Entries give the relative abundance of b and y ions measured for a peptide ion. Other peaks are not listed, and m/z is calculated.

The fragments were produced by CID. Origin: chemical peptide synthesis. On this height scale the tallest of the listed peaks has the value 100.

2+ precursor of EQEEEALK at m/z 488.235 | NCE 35
[
(460.277,100) = y(4)
(716.273,91) = b(6)
(295.163,80) = y(5)(2+)
(331.234,55) = y(3)
(359.685,51) = y(6)(2+)
(423.714,48) = y(7)(2+)
(718.362,37) = y(6)
(260.197,35) = y(2)
(589.319,35) = y(5)
(147.113,23) = y(1)
(387.151,22) = b(3)
(829.357,16) = b(7)
(258.108,9) = b(2)
(645.236,6) = b(5)
(846.420,5) = y(7)
(230.642,5) = y(4)(2+)
(516.194,4) = b(4)
]

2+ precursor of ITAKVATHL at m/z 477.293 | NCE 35
[
(420.751,100) = y(8)(2+)
(411.745,66) = b(8)(2+)
(739.446,31) = y(7)
(370.208,29) = y(3)
(370.227,29) = y(7)(2+)
(540.314,25) = y(5)
(441.246,17) = y(4)
(668.409,12) = y(6)
(215.139,11) = b(2)
(685.424,11) = b(7)
(269.161,9) = y(2)
(513.340,8) = b(5)
(840.494,7) = y(8)
(822.483,6) = b(8)
(584.377,5) = b(6)
(334.708,4) = y(6)(2+)
(414.271,4) = b(4)
(286.176,1) = b(3)
(257.173,1) = b(5)(2+)
(221.126,1) = y(4)(2+)
(343.216,1) = b(7)(2+)
]

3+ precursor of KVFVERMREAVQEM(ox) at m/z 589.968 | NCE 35
[
(820.400,100) = y(13)(2+)
(770.866,54) = y(12)(2+)
(737.403,35) = b(12)(2+)
(801.925,30) = b(13)(2+)
(697.332,7) = y(11)(2+)
(673.374,6) = b(11)(2+)
(623.840,3) = b(10)(2+)
(523.800,3) = b(8)(2+)
(647.798,3) = y(10)(2+)
(583.276,2) = y(9)(2+)
(423.154,2) = y(3)
(295.096,2) = y(2)
(228.171,2) = b(2)
(522.223,1) = y(4)
(722.303,1) = y(6)
(380.229,1) = b(6)(2+)
(474.307,1) = b(4)
(166.053,1) = y(1)
(603.350,1) = b(5)
(759.451,1) = b(6)
(375.239,1) = b(3)
(505.226,1) = y(8)(2+)
(878.404,1) = y(7)
(445.749,1) = b(7)(2+)
(1009.444,1) = y(8)
(593.260,1) = y(5)
(890.492,1) = b(7)
(1345.741,1) = b(11)
(1046.593,1) = b(8)
(1175.635,1) = b(9)
]

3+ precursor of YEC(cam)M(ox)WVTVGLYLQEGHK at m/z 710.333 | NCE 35
[
(918.942,100) = y(15)(2+)
(838.927,17) = y(14)(2+)
(765.409,17) = y(13)(2+)
(1044.547,15) = y(9)
(672.370,14) = y(12)(2+)
(874.442,14) = y(7)
(572.311,10) = y(10)(2+)
(983.464,9) = y(16)(2+)
(600.179,9) = b(4)
(1244.663,9) = y(11)
(522.777,9) = y(9)(2+)
(598.294,9) = y(5)
(885.327,8) = b(6)
(293.113,8) = b(2)
(453.144,7) = b(3)
(470.236,6) = y(4)
(1142.464,6) = b(9)
(1143.616,4) = y(10)
(494.267,4) = y(8)(2+)
(437.725,4) = y(7)(2+)
(986.375,4) = b(7)
(987.526,4) = y(8)
(991.942,3) = b(16)(2+)
(786.259,3) = b(5)
(1255.549,3) = b(10)
(356.193,3) = y(6)(2+)
(341.193,2) = y(3)
(1085.443,2) = b(8)
(284.172,2) = y(2)
(235.622,1) = y(4)(2+)
(1343.732,1) = y(12)
(299.651,1) = y(5)(2+)
(1418.612,1) = b(11)
(1531.696,1) = b(12)
(711.378,1) = y(6)
(1529.811,1) = y(13)
]

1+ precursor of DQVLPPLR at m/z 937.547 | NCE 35
[
(822.520,100) = y(7)
(482.309,9) = y(4)
(595.393,2) = y(5)
(694.461,2) = y(6)
(343.161,1) = b(3)
(763.435,1) = b(7)
(385.256,1) = y(3)
(553.298,1) = b(5)
(456.245,1) = b(4)
(650.351,1) = b(6)
(288.203,1) = y(2)
]

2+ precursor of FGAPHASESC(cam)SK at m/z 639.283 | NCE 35
[
(501.719,100) = y(9)(2+)
(453.193,39) = y(8)(2+)
(510.246,34) = b(5)
(768.319,34) = y(7)
(581.283,31) = b(6)
(697.282,29) = y(6)
(565.748,29) = y(11)(2+)
(566.230,29) = b(11)(2+)
(1002.431,26) = y(9)
(481.208,21) = y(4)
(537.238,20) = y(10)(2+)
(905.378,17) = y(8)
(1131.452,12) = b(11)
(276.134,11) = b(3)
(797.358,10) = b(8)
(442.698,10) = b(9)(2+)
(1130.490,10) = y(11)
(1044.420,8) = b(10)
(373.187,7) = b(4)
(522.714,7) = b(10)(2+)
(399.182,6) = b(8)(2+)
(884.390,6) = b(9)
(205.097,6) = b(2)
(394.175,5) = y(3)
(668.315,5) = b(7)
(349.145,5) = y(6)(2+)
(234.145,3) = y(2)
(291.145,3) = b(6)(2+)
(1073.468,3) = y(10)
]

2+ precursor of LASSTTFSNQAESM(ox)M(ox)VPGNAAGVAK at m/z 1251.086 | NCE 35
[
(784.431,100) = y(9)
(1717.741,37) = b(16)
(1264.602,11) = y(13)
(1464.682,11) = y(15)
(1793.816,9) = y(18)
(1030.535,9) = y(11)
(1393.645,8) = y(14)
(1177.570,8) = y(12)
(883.500,7) = y(10)
(1618.672,5) = b(15)
(1037.490,4) = b(10)
(1592.741,4) = y(16)
(1237.570,4) = b(12)
(1706.784,4) = y(17)
(1159.025,3) = y(23)(2+)
(1115.509,3) = y(22)(2+)
(1108.527,3) = b(11)
(374.240,3) = y(4)
(516.314,2) = y(6)
(1940.884,2) = y(19)
(1021.470,2) = y(20)(2+)
(687.378,2) = y(8)
(1324.602,2) = b(13)
(445.277,2) = y(5)
(1985.858,2) = b(19)
(630.357,1) = y(7)
(1471.637,1) = b(14)
(909.431,1) = b(9)
(970.946,1) = y(19)(2+)
(853.895,1) = y(17)(2+)
(708.356,1) = b(7)
(795.388,1) = b(8)
(1814.794,1) = b(17)
(1871.815,1) = b(18)
(697.326,1) = y(14)(2+)
(897.411,1) = y(18)(2+)
(561.288,1) = b(6)
(460.240,1) = b(5)
(1194.544,1) = y(24)(2+)
(359.193,1) = b(4)
]

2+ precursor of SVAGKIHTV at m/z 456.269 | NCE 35
[
(725.430,100) = y(7)
(363.219,78) = y(7)(2+)
(397.730,51) = b(8)(2+)
(187.108,38) = b(2)
(654.393,25) = y(6)
(693.404,22) = b(7)
(219.134,13) = y(2)
(258.145,9) = b(3)
(412.753,7) = y(8)(2+)
(356.193,6) = y(3)
(347.206,6) = b(7)(2+)
(556.345,5) = b(6)
(469.277,4) = y(4)
(597.372,3) = y(5)
(443.261,3) = b(5)
(327.700,2) = y(6)(2+)
(315.166,2) = b(4)
(794.452,1) = b(8)
(299.190,1) = y(5)(2+)
(222.134,1) = b(5)(2+)
(235.142,1) = y(4)(2+)
(824.499,1) = y(8)
]

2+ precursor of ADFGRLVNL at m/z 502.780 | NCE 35
[
(759.415,100) = b(7)
(437.233,89) = b(8)(2+)
(409.748,58) = y(7)(2+)
(246.145,46) = y(2)
(671.420,13) = y(6)
(818.488,12) = y(7)
(873.458,12) = b(8)
(660.346,12) = b(6)
(458.297,11) = y(4)
(380.211,9) = b(7)(2+)
(345.213,8) = y(3)
(187.071,7) = b(2)
(547.262,5) = b(5)
(334.140,4) = b(3)
(467.261,3) = y(8)(2+)
(614.398,2) = y(5)
(391.161,1) = b(4)
(933.515,1) = y(8)
(330.677,1) = b(6)(2+)
(336.214,1) = y(6)(2+)
]

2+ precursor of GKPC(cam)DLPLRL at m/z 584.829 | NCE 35
[
(492.271,100) = y(8)(2+)
(983.534,23) = y(8)
(611.424,8) = y(5)
(498.340,8) = y(4)
(558.234,4) = b(5)
(726.451,4) = y(6)
(519.282,3) = b(9)(2+)
(886.482,3) = y(7)
(186.124,2) = b(2)
(671.318,2) = b(6)
(556.318,2) = y(9)(2+)
(443.207,1) = b(4)
(443.744,1) = y(7)(2+)
(401.287,1) = y(3)
(288.203,1) = y(2)
(283.176,1) = b(3)
(881.455,1) = b(8)
(363.729,1) = y(6)(2+)
(768.371,1) = b(7)
(1037.556,1) = b(9)
(441.231,1) = b(8)(2+)
(306.216,1) = y(5)(2+)
]

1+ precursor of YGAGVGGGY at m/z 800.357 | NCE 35
[
(448.219,100) = b(5)
(580.273,76) = y(7)
(509.235,54) = y(6)
(619.283,31) = b(8)
(452.214,30) = y(5)
(637.294,30) = y(8)
(562.262,24) = b(7)
(505.241,21) = b(6)
(353.146,20) = y(4)
(349.151,9) = b(4)
(239.103,4) = y(2)
(296.124,4) = y(3)
(292.129,3) = b(3)
]

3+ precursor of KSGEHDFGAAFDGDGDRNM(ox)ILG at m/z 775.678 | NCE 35
[
(1068.956,100) = b(20)(2+)
(1012.414,61) = b(19)(2+)
(719.387,21) = y(6)
(631.775,19) = b(12)(2+)
(574.262,14) = b(11)(2+)
(500.728,14) = b(10)(2+)
(938.896,10) = b(18)(2+)
(717.800,9) = b(14)(2+)
(881.874,7) = b(17)(2+)
(746.310,7) = b(15)(2+)
(1063.484,7) = y(10)
(660.286,6) = b(13)(2+)
(654.284,6) = b(6)
(891.435,5) = y(8)
(1000.448,5) = b(10)
(698.812,5) = y(13)(2+)
(1098.966,5) = y(21)(2+)
(803.824,4) = b(16)(2+)
(1178.511,4) = y(11)
(1147.517,4) = b(11)
(465.209,4) = b(9)(2+)
(1055.450,4) = y(20)(2+)
(734.330,3) = y(14)(2+)
(589.759,3) = y(11)(2+)
(929.411,3) = b(9)
(1006.462,2) = y(9)
(858.374,2) = b(8)
(1262.544,2) = b(12)
(539.257,2) = b(5)
(429.691,2) = b(8)(2+)
(563.286,2) = y(5)
(962.418,2) = y(18)(2+)
(1325.579,2) = y(12)
(801.353,2) = b(7)
(836.375,2) = y(16)(2+)
(449.243,2) = y(4)
(446.221,1) = y(8)(2+)
(302.207,1) = y(3)
(360.197,1) = y(6)(2+)
(834.414,1) = y(7)
(1396.616,1) = y(13)
(401.180,1) = b(7)(2+)
(532.245,1) = y(10)(2+)
(402.198,1) = b(4)
(273.156,1) = b(3)
(1434.592,1) = b(14)
(1524.675,1) = y(15)
(270.132,1) = b(5)(2+)
(1125.498,1) = b(21)(2+)
(1606.641,1) = b(16)
(1671.743,1) = y(16)
(1319.565,1) = b(13)
]

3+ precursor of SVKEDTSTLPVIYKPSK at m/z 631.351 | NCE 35
[
(931.561,100) = y(8)
(466.284,98) = y(8)(2+)
(961.484,47) = b(9)
(735.440,44) = y(6)
(622.356,43) = y(5)
(789.425,32) = y(14)(2+)
(853.472,32) = y(15)(2+)
(848.400,26) = b(8)
(834.508,17) = y(7)
(522.826,11) = y(9)(2+)
(724.903,10) = y(13)(2+)
(529.772,9) = b(10)(2+)
(331.198,8) = y(3)
(459.293,8) = y(4)
(616.866,7) = y(11)(2+)
(717.380,6) = b(13)(2+)
(579.306,6) = b(11)(2+)
(667.390,5) = y(12)(2+)
(368.224,5) = y(6)(2+)
(1157.605,5) = b(11)
(573.350,4) = y(10)(2+)
(444.245,4) = b(4)
(559.272,4) = b(5)
(781.427,4) = b(14)(2+)
(747.352,4) = b(7)
(481.245,3) = b(9)(2+)
(660.320,3) = b(6)
(424.703,2) = b(8)(2+)
(873.470,2) = b(16)(2+)
(417.758,2) = y(7)(2+)
(829.954,2) = b(15)(2+)
(1044.645,1) = y(9)
(1270.689,1) = b(12)
(315.203,1) = b(3)
(1433.752,1) = b(13)
(187.108,1) = b(2)
(234.145,1) = y(2)
(374.180,1) = b(7)(2+)
(1058.536,1) = b(10)
(330.664,1) = b(6)(2+)
(1145.693,1) = y(10)
(230.150,1) = y(4)(2+)
(280.140,1) = b(5)(2+)
(1333.773,1) = y(12)
]